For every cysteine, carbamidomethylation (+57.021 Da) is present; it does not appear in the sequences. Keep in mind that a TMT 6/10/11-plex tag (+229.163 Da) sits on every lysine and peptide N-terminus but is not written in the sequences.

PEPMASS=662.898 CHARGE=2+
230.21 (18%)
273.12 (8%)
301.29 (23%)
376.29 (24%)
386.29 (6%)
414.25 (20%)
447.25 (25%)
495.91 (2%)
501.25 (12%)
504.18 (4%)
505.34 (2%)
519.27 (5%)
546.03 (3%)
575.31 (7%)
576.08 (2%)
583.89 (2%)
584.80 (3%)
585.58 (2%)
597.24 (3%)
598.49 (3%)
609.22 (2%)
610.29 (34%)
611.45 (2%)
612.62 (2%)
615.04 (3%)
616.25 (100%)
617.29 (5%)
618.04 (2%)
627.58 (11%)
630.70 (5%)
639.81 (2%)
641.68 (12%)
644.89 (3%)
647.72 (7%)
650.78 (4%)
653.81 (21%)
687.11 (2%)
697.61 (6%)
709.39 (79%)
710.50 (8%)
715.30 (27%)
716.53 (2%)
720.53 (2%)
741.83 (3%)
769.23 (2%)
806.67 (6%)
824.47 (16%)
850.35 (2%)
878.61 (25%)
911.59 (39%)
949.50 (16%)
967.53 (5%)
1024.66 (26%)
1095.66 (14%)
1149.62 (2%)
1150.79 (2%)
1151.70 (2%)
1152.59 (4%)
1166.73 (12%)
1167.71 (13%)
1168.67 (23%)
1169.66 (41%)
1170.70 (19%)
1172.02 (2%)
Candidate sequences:
  ALSDVYAK (very high)
Share of listed intensity explained: 62%
Cleavages seen: 7 of 7
From protein: Selenide (PAPYR_6069, A0ABQ8UND8)
Taxon: Paratrimastix pyriformis
Assigned peaks: 273.12 [a1] | 301.29 [b1] | 376.29 [y1] | 386.29 [a2] | 414.25 [b2] | 447.25 [y2] | 501.25 [b3] | 610.29 [y3] | 611.45 [y3 iso1] | 616.25 [b4] | 617.29 [b4 iso1] | 653.81 [prec-H2O 2+] | 709.39 [y4] | 710.50 [y4 iso1] | 715.30 [b5] | 824.47 [y5] | 911.59 [y6] | 949.50 [b7] | 1024.66 [y7]

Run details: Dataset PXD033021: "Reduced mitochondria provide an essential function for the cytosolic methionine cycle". Organism of origin: Paratrimastix pyriformis. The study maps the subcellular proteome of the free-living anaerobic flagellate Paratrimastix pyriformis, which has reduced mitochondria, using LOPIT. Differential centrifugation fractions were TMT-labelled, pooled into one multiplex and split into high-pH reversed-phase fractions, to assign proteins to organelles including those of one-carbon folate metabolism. Sample details: material: cells; tmt channels: differential centrifugation subcellular fractions (LOPIT). Cleavage enzyme: trypsin. The mass spectrometer used was Orbitrap Fusion, with CID as the fragmentation method. Fragment m/z values are accurate only to about 0.5.